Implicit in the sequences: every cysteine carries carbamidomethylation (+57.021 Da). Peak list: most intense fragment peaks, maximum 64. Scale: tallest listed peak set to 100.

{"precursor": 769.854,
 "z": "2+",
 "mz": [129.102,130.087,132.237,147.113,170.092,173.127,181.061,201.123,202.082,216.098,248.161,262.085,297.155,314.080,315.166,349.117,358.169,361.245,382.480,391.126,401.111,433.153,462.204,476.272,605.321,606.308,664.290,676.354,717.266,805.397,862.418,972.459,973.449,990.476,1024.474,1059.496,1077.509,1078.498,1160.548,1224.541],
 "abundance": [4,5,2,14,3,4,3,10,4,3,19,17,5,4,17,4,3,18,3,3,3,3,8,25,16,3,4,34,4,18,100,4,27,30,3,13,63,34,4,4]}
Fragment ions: 147.113 y1 +K, 248.161 y2 +T, 361.245 y3 +L, 476.272 y4 +D, 605.321 y5 +E, 676.354 y6 +A, 805.397 y7 +E, 862.418 y8 +G, 990.476 y9 +Q, 1077.509 y10 +S, 1224.541 y11 +M[+15.9949], 201.123 b2 +LS, 315.166 b3 +N, 462.204 b4 +M[+15.9949], 129.102 y1-18, 130.087 y1-17, 972.459 y9-18, 973.449 y9-17, 1059.496 y10-18, 1160.548 y11-64, 297.155 b3-18, 173.127 a2, 202.082 int SN, 216.098 int SQ, 262.085 int NM[+15.9949], 349.117 int SNM[+15.9949]
First choice: LSNM[+15.9949]SQGEAEDLTK, confident, 99%
Modifications: oxidation on M4 | Chemical formula: C61H103N17O27S | Intensity explained: 86% | Backbone bonds with an ion: 12 of 13 | From protein: Mitochondrial import inner membrane translocase subunit (LOC113505145, A0A7E5WTL1) | Location: 73-86 | Protein's organism: Trichoplusia ni | Observed mass: 1537.693 Da

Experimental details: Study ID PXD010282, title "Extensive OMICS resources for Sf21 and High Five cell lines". Organisms in this study: Spodoptera frugiperda and Trichoplusia ni. Sample details: strain: High Five; material: cells; extract: tryptic peptides, high pH reversed-phase prefractionated; method: MaxQuant Andromeda peak list, HCD FTMS. The proteins were cleaved with trypsin. The software merged each recognised isotope cluster into one peak at charge 1.